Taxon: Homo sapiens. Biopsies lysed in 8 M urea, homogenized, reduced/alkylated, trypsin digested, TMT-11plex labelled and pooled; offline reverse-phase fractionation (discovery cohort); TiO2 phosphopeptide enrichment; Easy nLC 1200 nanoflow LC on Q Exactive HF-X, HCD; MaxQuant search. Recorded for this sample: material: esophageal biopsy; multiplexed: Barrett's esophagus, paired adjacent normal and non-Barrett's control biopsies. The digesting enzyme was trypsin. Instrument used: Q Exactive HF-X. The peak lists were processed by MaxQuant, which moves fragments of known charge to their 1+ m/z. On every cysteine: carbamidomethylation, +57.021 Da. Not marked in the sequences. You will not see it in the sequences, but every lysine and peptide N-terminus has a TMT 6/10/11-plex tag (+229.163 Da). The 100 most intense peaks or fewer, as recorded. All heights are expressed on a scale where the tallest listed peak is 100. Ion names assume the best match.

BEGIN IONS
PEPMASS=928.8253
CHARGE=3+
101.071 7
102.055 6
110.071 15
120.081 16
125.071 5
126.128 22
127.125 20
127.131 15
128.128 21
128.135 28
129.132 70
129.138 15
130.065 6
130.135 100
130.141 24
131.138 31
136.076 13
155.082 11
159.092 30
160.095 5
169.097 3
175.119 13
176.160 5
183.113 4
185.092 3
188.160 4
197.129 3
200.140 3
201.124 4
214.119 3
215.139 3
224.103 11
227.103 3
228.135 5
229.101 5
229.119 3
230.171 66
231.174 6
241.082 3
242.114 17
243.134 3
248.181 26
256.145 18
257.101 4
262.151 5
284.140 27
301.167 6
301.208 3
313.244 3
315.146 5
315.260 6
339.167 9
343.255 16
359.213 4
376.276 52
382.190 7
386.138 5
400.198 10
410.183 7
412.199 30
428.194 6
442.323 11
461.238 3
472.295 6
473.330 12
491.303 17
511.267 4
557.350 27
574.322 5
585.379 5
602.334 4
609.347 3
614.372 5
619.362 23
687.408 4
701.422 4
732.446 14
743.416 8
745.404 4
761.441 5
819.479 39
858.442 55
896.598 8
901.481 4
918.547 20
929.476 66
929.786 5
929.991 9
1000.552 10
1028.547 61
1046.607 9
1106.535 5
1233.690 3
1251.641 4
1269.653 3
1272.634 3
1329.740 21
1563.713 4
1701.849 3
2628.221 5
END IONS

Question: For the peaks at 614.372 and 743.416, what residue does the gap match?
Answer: Difference 129.044, in line with glutamate (E) (residue mass 129.043).

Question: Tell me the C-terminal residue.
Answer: Lysine, symbol K.

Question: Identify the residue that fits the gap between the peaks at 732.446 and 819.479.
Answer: They sit 87.033 apart, and that matches serine (S) (residue mass 87.032).

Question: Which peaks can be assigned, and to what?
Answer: 101.071: Imm-Q, 102.055: Imm-E, 126.128: reporter, 127.125: reporter, 127.131: reporter, 128.128: reporter, 128.135: reporter, 129.132: reporter, 129.138: reporter, 130.135: reporter, 130.141: reporter, 131.138: reporter, 155.082: PG internal, 159.092: Imm-W, 160.095: Imm-W isotope, 183.113: SL-H2O internal, 197.129: VP internal, 200.140: QV-CO internal, 201.124: SL internal, 224.103: PGS-H2O internal, 228.135: QV internal, 230.171: tag ion, 231.174: tag ion isotope, 242.114: PGS internal, 256.145: WP-CO internal, 284.140: WP internal, 315.146: WQ internal, 315.260: a1, 343.255: b1, 376.276: y1, 412.199: PWQ internal, 428.194: PGSW internal, 442.323: b2, 491.303: y2, 511.267: PWQV internal, 557.350: b3, 602.334: y3-NH3, 614.372: b4, 619.362: y3, 732.446: y4, 743.416: b5, 819.479: y5, 858.442: b6, 918.547: y6, 1000.552: a8, 1028.547: b8, 1046.607: y7, 1251.641: b11-H2O, 1269.653: b11, 1329.740: y9

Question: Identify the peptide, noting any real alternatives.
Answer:
1. IVN[Deamidated]GEDAVPGSWPWQVSLQDK	very high

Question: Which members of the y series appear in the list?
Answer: y1, y2, y3, y4, y5, y6, y7 and y9.